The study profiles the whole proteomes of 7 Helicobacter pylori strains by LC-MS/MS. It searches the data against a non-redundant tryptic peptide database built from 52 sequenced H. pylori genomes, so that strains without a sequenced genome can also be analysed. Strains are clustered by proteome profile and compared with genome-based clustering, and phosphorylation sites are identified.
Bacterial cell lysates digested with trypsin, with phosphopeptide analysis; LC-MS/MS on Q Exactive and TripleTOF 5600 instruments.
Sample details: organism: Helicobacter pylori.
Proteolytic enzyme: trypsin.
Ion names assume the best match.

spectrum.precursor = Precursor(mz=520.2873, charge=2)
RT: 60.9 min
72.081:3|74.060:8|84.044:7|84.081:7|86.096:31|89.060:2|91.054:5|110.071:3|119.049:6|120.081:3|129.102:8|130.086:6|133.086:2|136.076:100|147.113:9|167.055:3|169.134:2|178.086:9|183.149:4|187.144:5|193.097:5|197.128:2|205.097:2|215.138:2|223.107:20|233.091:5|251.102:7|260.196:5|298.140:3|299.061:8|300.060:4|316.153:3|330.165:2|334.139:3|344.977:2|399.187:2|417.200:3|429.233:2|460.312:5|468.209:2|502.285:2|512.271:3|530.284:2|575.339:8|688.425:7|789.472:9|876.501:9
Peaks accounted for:
  147.113 y1 +K
  260.196 y2 +I
  460.312 y4 +SL
  575.339 y5 +N[+0.9840]
  688.425 y6 +L
  789.472 y7 +T
  876.501 y8 +S
  251.102 b2 +YS
  129.102 y1-H2O
  130.086 y1-NH3
  233.091 b2-H2O
  334.139 b3-H2O
  223.107 a2
  187.144 internal TL-CO
  197.128 internal TL-H2O
  215.138 internal TL
  330.165 internal TLN[+0.9840]
  417.200 internal STLN[+0.9840]
  429.233 internal LN[+0.9840]SL
  74.060 immonium T
  84.081 immonium K-NH3
  86.096 immonium L/I
  136.076 immonium Y
Top candidate: YSTLN[+0.9840]SLIK
How sure: almost certain, 99%
Lower-ranked matches: -
PTMs: deamidation on N5; Chemical formula: C47H78N10O16; Calculated monoisotopic mass: 1038.5597 Da; Precursor mass error: +0.3 ppm; Share of listed intensity explained: 75%; Backbone bonds with an ion: 7 of 8; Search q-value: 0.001; Neutral mass: 1038.560 Da; Residues whose order the peaks leave open: S6-L7